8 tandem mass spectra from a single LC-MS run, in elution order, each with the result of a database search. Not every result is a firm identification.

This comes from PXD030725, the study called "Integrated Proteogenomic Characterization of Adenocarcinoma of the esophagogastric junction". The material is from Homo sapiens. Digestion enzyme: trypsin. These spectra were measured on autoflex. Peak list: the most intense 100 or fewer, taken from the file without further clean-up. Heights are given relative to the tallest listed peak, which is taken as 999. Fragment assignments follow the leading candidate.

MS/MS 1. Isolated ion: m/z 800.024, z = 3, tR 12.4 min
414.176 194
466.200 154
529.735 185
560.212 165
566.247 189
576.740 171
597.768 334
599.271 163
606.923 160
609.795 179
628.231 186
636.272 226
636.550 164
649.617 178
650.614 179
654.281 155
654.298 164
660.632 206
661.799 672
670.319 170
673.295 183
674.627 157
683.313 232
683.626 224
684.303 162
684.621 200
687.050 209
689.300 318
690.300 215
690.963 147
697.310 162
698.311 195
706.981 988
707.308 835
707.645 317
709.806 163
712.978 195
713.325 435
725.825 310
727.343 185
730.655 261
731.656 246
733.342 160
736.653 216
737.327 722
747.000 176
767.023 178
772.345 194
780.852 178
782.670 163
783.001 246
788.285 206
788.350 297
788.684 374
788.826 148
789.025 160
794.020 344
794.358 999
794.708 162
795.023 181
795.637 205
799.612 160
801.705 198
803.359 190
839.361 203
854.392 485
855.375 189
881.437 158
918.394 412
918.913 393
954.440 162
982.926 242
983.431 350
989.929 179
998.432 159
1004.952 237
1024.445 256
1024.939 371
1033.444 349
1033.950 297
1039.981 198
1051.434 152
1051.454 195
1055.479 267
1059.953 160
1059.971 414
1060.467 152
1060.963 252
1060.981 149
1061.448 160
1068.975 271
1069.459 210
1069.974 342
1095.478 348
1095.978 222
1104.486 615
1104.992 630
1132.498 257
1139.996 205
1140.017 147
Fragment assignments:
m/z 560.212: b5+
m/z 673.295: b6+ +L
m/z 597.768: b10++
m/z 661.799: b11++ +Q
m/z 725.825: b12++ +Q
m/z 982.926: b16++
m/z 1033.444: b17++ +T
m/z 1068.975: b18++ +A
m/z 1104.486: b19++ +A
m/z 1139.996: b20++ +A
m/z 854.392: y15-H2O++
m/z 780.852: b13-H2O++
m/z 1024.445: b17-H2O++
m/z 1024.939: b17-NH3++
m/z 1059.971: b18-H2O++
m/z 1095.478: b19-H2O++
m/z 794.020: p-H2O+++
m/z 983.431: b16++ isotope
m/z 1033.950: b17++ isotope
m/z 1060.467: b18-H2O++ isotope
m/z 1060.963: b18-H2O++ 2nd isotope
m/z 1095.978: b19-H2O++ isotope
m/z 1104.992: b19++ isotope
Assignment: AAC(+57.02)EQLHQQQQQQQEETAAAT
Match probability: 0.99
PTMs: carbamidomethylation on C3 | Chemical formula: C95H152N32O39S | Neutral mass: 2397.050 Da

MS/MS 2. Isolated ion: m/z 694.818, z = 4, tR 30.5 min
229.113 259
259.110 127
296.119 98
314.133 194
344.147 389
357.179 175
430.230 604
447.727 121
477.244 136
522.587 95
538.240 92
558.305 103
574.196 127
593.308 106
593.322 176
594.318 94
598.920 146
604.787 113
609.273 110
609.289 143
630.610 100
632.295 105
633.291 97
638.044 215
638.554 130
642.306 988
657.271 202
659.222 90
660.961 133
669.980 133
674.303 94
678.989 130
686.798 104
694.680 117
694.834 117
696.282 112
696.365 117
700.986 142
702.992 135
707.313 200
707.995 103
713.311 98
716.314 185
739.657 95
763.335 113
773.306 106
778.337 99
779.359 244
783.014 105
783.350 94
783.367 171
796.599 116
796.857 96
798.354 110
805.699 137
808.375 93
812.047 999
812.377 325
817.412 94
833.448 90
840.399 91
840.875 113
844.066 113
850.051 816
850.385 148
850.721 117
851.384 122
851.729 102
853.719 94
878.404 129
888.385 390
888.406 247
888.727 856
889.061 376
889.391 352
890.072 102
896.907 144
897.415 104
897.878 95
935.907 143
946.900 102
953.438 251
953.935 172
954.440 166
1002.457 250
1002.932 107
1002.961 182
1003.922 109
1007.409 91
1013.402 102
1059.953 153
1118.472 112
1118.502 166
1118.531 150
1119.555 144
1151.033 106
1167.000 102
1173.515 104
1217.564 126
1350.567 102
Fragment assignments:
m/z 430.230: y4+
m/z 642.306: y6+ +PD
m/z 1118.531: y10+
m/z 779.359: y20+++
m/z 850.051: y22+++ +DP
m/z 888.406: y23+++ +D
m/z 344.147: b3+ +IDD
m/z 657.271: b6+ +PTD
m/z 878.404: b15++
m/z 783.014: b20+++
m/z 853.719: b22+++ +PD
m/z 314.133: int(DPT)
m/z 477.244: int(PEHI)
m/z 783.350: b20+++ isotope
m/z 850.385: y22+++ isotope
m/z 850.721: y22+++ 2nd isotope
Assignment: IDDPTDSKPEDW(+15.99)DKPEHIPDPDAK
Match probability: 0.25
Other possibilities: IDDPTDSKP(+15.99)EDWDKPEHIPDPDAK 0.10
The peaks do not settle the modification site.
Neutral mass: 2775.243 Da

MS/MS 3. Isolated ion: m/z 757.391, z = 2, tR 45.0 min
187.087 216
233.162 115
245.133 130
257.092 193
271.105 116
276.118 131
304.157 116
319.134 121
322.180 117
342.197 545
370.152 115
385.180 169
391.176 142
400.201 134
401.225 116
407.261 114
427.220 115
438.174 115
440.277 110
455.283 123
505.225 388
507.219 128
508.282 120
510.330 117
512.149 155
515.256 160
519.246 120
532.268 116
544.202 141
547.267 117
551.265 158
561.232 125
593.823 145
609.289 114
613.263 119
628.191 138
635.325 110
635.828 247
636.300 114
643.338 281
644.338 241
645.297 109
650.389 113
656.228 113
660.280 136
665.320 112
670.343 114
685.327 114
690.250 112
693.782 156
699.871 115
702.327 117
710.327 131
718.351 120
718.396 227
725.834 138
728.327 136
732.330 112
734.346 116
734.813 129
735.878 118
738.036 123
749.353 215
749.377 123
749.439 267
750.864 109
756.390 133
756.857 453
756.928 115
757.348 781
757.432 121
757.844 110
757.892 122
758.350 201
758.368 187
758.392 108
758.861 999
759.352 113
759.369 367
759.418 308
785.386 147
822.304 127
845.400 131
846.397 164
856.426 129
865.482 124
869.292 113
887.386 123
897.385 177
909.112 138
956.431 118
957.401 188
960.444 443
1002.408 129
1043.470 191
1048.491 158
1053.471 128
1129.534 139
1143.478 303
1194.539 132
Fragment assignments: no ion series assigned
Assignment: unidentified
Neutral mass: 1512.767 Da

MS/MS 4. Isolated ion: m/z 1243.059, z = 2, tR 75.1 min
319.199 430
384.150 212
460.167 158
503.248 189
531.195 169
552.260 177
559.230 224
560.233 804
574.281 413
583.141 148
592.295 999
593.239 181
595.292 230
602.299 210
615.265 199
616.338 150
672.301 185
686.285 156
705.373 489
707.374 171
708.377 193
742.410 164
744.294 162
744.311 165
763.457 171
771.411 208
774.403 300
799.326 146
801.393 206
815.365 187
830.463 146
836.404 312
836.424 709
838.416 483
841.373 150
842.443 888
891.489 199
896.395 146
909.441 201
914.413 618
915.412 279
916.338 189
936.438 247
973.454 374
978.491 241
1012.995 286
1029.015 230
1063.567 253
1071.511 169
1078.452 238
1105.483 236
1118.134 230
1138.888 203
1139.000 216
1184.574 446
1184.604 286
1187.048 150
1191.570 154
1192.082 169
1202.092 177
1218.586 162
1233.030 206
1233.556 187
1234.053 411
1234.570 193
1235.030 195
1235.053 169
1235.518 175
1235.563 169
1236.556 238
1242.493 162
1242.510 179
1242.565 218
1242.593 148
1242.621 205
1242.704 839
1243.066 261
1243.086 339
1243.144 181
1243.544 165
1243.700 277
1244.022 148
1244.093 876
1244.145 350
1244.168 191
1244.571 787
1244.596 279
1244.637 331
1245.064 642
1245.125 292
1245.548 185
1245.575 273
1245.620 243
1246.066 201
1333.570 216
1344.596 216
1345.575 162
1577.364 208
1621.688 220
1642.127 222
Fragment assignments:
m/z 319.199: y3+ +TAK
m/z 592.295: y6+ +SGE
m/z 705.373: y7+ +L
m/z 836.424: y8+ +M
m/z 672.301: y13++
m/z 460.167: b5+
m/z 559.230: b6+ +V
m/z 744.311: b8+ +AN
m/z 815.365: b9+ +A
m/z 914.413: b10+ +V
m/z 574.281: y6-H2O+
m/z 1105.483: y22-H2O++
m/z 896.395: b10-H2O+
m/z 1234.053: p-H2O++
m/z 1234.570: p-NH3++
m/z 1243.066: p++
m/z 915.412: b10+ isotope
Assignment: AEGSDVANAVLDGADC(+47.98)IMLSGETAK
Match probability: 0.35
Neutral mass: 2484.103 Da

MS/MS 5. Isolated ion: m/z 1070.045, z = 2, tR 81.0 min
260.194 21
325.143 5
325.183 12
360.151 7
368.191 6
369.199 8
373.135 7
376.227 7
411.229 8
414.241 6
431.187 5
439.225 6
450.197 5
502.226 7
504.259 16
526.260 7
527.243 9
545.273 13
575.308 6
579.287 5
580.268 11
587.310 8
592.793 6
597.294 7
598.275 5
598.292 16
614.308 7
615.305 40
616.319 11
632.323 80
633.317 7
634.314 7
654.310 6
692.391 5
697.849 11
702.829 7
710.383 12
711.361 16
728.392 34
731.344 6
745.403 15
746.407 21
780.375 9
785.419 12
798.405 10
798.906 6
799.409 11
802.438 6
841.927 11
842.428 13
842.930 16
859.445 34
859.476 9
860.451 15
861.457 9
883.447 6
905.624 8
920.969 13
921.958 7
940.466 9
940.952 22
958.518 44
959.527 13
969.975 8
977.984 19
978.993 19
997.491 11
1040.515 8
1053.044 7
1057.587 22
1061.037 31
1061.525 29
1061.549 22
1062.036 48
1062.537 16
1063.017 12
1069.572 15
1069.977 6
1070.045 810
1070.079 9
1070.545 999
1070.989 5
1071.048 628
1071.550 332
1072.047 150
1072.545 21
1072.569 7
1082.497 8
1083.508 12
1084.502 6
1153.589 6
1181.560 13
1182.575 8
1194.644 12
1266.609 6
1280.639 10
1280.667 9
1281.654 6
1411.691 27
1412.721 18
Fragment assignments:
m/z 260.194: y2+ +LK
m/z 504.259: y4+ +ED
m/z 575.308: y5+ +A
m/z 632.323: y6+ +G
m/z 745.403: y7+ +I
m/z 859.445: y8+ +N
m/z 958.518: y9+ +V
m/z 1057.587: y10+ +V
m/z 1194.644: y11+ +H
m/z 1411.691: y13+ +GC(+57.02)
m/z 798.405: y15++ +AI
m/z 841.927: y16++ +S
m/z 920.969: y18++ +SA
m/z 977.984: y19++ +N
m/z 615.305: b7+
m/z 728.392: b8+ +I
m/z 785.419: b9+ +G
m/z 1082.497: b11+ +C(+57.02)H
m/z 1181.560: b12+ +V
m/z 1280.639: b13+ +V
m/z 697.849: b14++ +N
m/z 940.466: b19++
m/z 614.308: y6-H2O+
m/z 842.428: y8-NH3+
m/z 368.191: b4-H2O+
m/z 439.225: b5-H2O+
m/z 526.260: b6-H2O+
m/z 527.243: b6-NH3+
m/z 597.294: b7-H2O+
m/z 598.275: b7-NH3+
m/z 710.383: b8-H2O+
m/z 711.361: b8-NH3+
m/z 587.310: a7+
m/z 1061.037: p-H2O++
m/z 1061.525: p-NH3++
m/z 1070.045: p++
m/z 360.151: int(NSAS)
m/z 373.135: int(GAED)
m/z 798.906: y15++ isotope
m/z 799.409: y15++ 2nd isotope
m/z 860.451: y8+ isotope
m/z 861.457: y8+ 2nd isotope
m/z 959.527: y9+ isotope
m/z 1062.036: p-NH3++ isotope
m/z 1062.537: p-NH3++ 2nd isotope
m/z 1070.545: p++ isotope
m/z 1071.048: p++ 2nd isotope
m/z 1071.550: p++ 3rd isotope
Assignment: ALNSASAIGC(+57.02)HVVNIGAEDLK
Match probability: 0.99
PTMs: carbamidomethylation on C10 | Chemical formula: C90H151N27O31S | Neutral mass: 2138.075 Da

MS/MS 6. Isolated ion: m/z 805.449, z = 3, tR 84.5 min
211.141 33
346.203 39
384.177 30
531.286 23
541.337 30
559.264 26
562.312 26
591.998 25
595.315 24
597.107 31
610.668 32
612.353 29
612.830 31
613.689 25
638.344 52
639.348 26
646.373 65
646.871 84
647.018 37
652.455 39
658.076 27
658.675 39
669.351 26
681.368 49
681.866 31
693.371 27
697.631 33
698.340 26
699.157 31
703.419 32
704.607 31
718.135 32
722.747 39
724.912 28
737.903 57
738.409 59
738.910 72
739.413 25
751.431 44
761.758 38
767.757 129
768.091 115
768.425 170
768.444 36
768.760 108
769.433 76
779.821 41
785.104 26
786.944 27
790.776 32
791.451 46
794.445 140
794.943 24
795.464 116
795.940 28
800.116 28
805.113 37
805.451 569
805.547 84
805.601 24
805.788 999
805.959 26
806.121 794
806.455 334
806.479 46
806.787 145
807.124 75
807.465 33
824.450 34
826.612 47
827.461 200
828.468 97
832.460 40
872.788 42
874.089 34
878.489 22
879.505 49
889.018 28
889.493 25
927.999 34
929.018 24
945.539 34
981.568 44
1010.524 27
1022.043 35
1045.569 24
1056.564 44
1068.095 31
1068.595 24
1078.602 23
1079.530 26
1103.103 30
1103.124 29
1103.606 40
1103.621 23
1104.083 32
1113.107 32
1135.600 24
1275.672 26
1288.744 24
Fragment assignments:
m/z 346.203: y3+ +AQK
m/z 827.461: y8+
m/z 646.373: y12++
m/z 768.444: y14++ +MI
m/z 832.460: y15++ +Q
m/z 889.018: y16++ +L
m/z 945.539: y17++ +L
m/z 767.757: y22+++
m/z 211.141: b2+ +LP
m/z 638.344: b7+
m/z 751.431: b8+ +L
m/z 879.505: b9+ +Q
m/z 1010.524: b10+ +M
m/z 737.903: b14++
m/z 794.445: b15++ +L
m/z 805.451: p+++
m/z 639.348: b7+ isotope
m/z 646.871: y12++ isotope
m/z 738.409: b14++ isotope
m/z 738.910: b14++ 2nd isotope
m/z 739.413: b14++ 3rd isotope
m/z 768.091: y22+++ isotope
m/z 768.425: y22+++ 2nd isotope
m/z 768.760: y22+++ 3rd isotope
m/z 794.943: b15++ isotope
m/z 805.788: p+++ isotope
m/z 806.121: p+++ 2nd isotope
m/z 806.455: p+++ 3rd isotope
m/z 828.468: y8+ isotope
Assignment: LPAGDALLQMITIHLPSPVTAQK
Match probability: 0.99
PTMs: none | Chemical formula: C109H184N28O31S | Neutral mass: 2413.325 Da

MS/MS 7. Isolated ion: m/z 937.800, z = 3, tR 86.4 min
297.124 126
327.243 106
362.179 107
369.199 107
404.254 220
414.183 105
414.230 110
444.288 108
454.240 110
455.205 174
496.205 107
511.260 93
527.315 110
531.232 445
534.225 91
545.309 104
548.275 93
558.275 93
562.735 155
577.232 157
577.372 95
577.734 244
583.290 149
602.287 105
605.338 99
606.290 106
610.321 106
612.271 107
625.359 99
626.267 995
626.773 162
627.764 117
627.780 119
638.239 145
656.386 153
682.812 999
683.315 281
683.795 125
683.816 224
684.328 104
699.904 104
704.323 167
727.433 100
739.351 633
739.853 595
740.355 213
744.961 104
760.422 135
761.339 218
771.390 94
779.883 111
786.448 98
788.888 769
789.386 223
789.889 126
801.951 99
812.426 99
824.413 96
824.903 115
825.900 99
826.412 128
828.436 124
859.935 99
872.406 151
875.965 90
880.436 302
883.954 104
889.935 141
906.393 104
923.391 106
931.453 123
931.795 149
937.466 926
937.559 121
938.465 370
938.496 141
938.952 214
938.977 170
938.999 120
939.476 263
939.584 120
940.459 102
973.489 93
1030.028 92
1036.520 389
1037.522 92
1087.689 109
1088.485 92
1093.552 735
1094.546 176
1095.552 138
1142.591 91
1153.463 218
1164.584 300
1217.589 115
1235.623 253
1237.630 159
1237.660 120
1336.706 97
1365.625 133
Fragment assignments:
m/z 404.254: y4+
m/z 880.436: y8+
m/z 1036.520: y10+ +VG
m/z 1093.552: y11+ +G
m/z 1164.584: y12+ +A
m/z 1235.623: y13+ +A
m/z 362.179: b3+ +M(+15.99)IT
m/z 1217.589: y13-H2O+
m/z 1030.028: y21-H2O++
m/z 1037.522: y10+ isotope
m/z 1094.546: y11+ isotope
m/z 1095.552: y11+ 2nd isotope
Assignment: M(+15.99)ITGTSQADC(+57.02)AVLIVAAGVGEFEAGISK
Match probability: 0.90
PTMs: oxidation on M1 and carbamidomethylation on C10 | Chemical formula: C120H199N31O42S2 | Neutral mass: 2810.378 Da

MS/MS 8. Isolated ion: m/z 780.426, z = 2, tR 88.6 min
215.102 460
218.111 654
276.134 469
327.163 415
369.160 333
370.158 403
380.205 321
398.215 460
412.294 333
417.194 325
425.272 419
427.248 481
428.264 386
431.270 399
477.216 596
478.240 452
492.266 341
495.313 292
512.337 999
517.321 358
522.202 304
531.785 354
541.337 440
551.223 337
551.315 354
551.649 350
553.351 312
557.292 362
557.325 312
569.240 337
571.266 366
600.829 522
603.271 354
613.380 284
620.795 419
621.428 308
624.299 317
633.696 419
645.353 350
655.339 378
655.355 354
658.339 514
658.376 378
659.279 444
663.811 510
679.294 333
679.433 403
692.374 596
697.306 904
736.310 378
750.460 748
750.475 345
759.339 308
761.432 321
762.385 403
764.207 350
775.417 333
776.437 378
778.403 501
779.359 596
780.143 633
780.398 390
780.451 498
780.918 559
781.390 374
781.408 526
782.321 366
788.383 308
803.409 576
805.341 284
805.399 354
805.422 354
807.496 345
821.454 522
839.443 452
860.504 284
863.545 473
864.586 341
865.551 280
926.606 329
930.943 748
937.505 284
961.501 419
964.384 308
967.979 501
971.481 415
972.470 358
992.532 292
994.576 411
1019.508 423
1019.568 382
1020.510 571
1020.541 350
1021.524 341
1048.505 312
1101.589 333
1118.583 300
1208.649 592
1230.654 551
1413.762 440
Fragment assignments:
m/z 218.111: y2+ +AQ
m/z 477.216: y4+ +MQ
m/z 697.306: y6+ +GY
m/z 1020.510: y9+ +PLL
m/z 750.475: b7+
m/z 863.545: b8+ +L
m/z 1413.762: b13+
Assignment: IALLEPLLGYMQAQ
Match probability: 0.35
Neutral mass: 1558.837 Da